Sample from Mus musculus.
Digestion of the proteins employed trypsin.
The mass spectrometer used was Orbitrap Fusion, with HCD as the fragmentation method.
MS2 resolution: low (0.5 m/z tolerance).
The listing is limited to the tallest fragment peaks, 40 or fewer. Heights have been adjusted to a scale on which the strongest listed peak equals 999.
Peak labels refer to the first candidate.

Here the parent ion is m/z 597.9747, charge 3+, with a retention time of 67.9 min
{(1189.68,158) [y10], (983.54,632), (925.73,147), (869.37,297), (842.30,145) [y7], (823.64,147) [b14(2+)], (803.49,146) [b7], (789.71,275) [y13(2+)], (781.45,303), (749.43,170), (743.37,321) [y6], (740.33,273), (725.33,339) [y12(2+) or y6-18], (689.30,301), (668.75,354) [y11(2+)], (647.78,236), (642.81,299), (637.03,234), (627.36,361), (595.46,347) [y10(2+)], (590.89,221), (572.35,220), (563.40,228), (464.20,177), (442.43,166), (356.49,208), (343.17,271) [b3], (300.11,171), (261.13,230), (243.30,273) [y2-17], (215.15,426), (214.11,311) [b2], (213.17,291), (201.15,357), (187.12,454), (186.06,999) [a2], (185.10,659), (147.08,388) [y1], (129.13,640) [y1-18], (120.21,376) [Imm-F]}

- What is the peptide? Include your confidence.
  NVELFAEM[Oxidation]VHFQALK
ID confidence: confident

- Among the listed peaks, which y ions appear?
  y1, y6, y7, y10, y11 and y13.

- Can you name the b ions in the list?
  b2, b3, b7 and b14.

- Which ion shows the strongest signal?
  The peak at m/z 186.06 is assigned to a2, which represents the first 2 residues (NV), charge 1+, minus CO.